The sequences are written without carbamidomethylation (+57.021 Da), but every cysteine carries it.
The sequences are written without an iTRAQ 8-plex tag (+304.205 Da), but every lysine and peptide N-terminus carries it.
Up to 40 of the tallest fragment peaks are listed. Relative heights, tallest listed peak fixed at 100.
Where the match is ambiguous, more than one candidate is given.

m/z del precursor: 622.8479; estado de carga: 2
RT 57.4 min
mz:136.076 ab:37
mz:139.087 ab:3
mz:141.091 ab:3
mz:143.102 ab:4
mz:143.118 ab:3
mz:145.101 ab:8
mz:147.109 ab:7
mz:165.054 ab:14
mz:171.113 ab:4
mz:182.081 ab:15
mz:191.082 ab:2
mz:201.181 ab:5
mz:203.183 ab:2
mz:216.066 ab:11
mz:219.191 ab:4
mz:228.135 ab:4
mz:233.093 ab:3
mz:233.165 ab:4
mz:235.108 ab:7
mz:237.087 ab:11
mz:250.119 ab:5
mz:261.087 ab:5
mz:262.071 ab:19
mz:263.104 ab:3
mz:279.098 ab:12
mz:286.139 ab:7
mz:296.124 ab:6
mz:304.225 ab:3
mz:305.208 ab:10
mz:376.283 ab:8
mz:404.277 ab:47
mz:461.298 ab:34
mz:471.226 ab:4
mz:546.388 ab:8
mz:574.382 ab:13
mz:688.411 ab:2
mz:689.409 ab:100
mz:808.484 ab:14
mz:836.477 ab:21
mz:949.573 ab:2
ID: VGIDFLNY
Estimated confidence: high
Not ruled out: nothing close
Mods: only the fixed ones | Molecular formula: C52[13C]7H89N12[15N]O16 | Precursor mass error: +4.6 ppm | Share of listed intensity explained: 75% | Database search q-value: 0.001 | Observed mass: 1243.681 Da
Ions assigned:
mz:136.076 ab:37 <imm. Y>
mz:139.087 ab:3 <unassigned>
mz:141.091 ab:3 <unassigned>
mz:143.102 ab:4 <unassigned>
mz:143.118 ab:3 <int. GI-CO>
mz:145.101 ab:8 <unassigned>
mz:147.109 ab:7 <unassigned>
mz:165.054 ab:14 <unassigned>
mz:171.113 ab:4 <int. GI>
mz:182.081 ab:15 <y1>
mz:191.082 ab:2 <unassigned>
mz:201.181 ab:5 <unassigned>
mz:203.183 ab:2 <unassigned>
mz:216.066 ab:11 <unassigned>
mz:219.191 ab:4 <unassigned>
mz:228.135 ab:4 <int. LN>
mz:233.093 ab:3 <unassigned>
mz:233.165 ab:4 <unassigned>
mz:235.108 ab:7 <int. DF-CO>
mz:237.087 ab:11 <unassigned>
mz:250.119 ab:5 <unassigned>
mz:261.087 ab:5 <unassigned>
mz:262.071 ab:19 <unassigned>
mz:263.104 ab:3 <int. DF>
mz:279.098 ab:12 <y2-NH3>
mz:286.139 ab:7 <int. GID>
mz:296.124 ab:6 <y2>
mz:304.225 ab:3 <unassigned>
mz:305.208 ab:10 <whole tag>
mz:376.283 ab:8 <a1>
mz:404.277 ab:47 <b1>
mz:461.298 ab:34 <b2>
mz:471.226 ab:4 <unassigned>
mz:546.388 ab:8 <a3>
mz:574.382 ab:13 <b3>
mz:688.411 ab:2 <unassigned>
mz:689.409 ab:100 <b4>
mz:808.484 ab:14 <a5>
mz:836.477 ab:21 <b5>
mz:949.573 ab:2 <b6>

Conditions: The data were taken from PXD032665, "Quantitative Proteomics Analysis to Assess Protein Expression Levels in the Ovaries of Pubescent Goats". This one is from Capra hircus. Enzyme used for proteolysis: trypsin. Acquisition was done on Q Exactive HF.